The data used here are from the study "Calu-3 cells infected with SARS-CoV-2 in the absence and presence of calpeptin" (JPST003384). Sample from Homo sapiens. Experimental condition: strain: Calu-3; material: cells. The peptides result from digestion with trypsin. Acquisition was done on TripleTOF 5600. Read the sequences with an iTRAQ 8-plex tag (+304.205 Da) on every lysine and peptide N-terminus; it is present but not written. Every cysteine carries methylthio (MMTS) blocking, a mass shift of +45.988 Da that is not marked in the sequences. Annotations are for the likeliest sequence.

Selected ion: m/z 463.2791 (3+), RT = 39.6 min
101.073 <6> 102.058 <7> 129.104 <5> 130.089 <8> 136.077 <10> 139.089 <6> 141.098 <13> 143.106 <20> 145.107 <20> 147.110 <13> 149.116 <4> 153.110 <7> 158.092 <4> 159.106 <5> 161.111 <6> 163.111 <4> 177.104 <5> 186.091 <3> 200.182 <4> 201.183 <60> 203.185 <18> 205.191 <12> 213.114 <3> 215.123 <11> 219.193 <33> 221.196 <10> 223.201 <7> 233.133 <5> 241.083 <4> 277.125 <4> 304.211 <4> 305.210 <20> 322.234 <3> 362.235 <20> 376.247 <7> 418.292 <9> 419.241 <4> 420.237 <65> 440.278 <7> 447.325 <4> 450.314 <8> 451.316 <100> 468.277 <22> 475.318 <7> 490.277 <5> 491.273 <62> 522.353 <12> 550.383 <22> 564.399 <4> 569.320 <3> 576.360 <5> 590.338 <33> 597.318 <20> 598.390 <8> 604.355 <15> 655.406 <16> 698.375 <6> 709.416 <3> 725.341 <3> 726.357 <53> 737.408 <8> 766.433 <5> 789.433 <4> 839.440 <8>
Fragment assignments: 451.316 = y1; 598.390 = y2; 655.406 = y3; 420.237 = b1; 491.273 = b2; 604.355 = b3; 789.433 = b5; 766.433 = y4-NH3; 576.360 = a3; 305.210 = intact tag
ID: DALQGFK as its M+1 isotope
Confidence in the match: fairly high
PTMs: only the fixed ones
Bonds covered: 6 of 6
Neutral mass: 1386.815 Da (M+1 peak)
Order not fixed by the main ion series: none